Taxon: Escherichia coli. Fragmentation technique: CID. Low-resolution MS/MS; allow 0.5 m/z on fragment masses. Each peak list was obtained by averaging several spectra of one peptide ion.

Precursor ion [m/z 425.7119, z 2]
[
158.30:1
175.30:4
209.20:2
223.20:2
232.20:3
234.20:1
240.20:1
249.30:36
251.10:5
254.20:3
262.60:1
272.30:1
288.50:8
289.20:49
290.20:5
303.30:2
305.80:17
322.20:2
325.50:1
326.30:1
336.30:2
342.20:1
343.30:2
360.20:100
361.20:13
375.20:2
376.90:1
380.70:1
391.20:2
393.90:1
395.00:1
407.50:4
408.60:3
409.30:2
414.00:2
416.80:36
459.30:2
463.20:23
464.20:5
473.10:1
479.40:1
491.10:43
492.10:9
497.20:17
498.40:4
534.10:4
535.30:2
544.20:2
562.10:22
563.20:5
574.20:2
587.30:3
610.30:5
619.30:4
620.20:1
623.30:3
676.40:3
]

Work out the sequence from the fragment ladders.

Precursor m/z 425.7119 at 2+ works out to 849.409 Da neutral mass.

Series: y; read from: C-terminus; start: water plus a proton (19.018):
y1 175.30: +156.28 = R
y2 232.20: +56.90 = G
y3 289.20: +57.00 = G
y4 360.20: +71.00 = A
y5 497.20: +137.00 = H
y6 610.30: +113.10 = L/I
From the final y ion to the full peptide (MH+): 240.12 = a gap, perhaps C + H

For the b series, read from the N-terminus and start from a proton (1.007):
b? 491.10: +490.09 = a gap that this step does not resolve
b? 562.10: +71.00 = A
b? 619.30: +57.20 = G
b? 676.40: +57.10 = G
Whole peptide (MH+, less water) minus the last b ion: 156.01 = R

Combined: [gap 240.12]LHAGGR. These steps give only the mass of each gap. I and L are not distinguished.

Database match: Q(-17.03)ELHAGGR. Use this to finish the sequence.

240.12 Da is Q(-17.03)E, whose residues add up to 240.075.
Total: 849.409 Da calculated, 849.409 Da from the precursor.

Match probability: 0.99
Fragment assignments: 360.20 -> y4, 289.20 -> y3, 491.10 -> b4, 249.30 -> y5 2+, 416.80 -> parent-H2O 2+, 463.20 -> a4, 562.10 -> b5, 497.20 -> y5, 305.80 -> y6 2+, 361.20 -> y4 isotope, 492.10 -> b4 isotope, 563.20 -> b5 isotope, 610.30 -> y6, 498.40 -> y5 isotope, 619.30 -> b6, 175.30 -> y1, 232.20 -> y2, 676.40 -> b7, 336.30 -> b3-H2O, 620.20 -> b6 isotope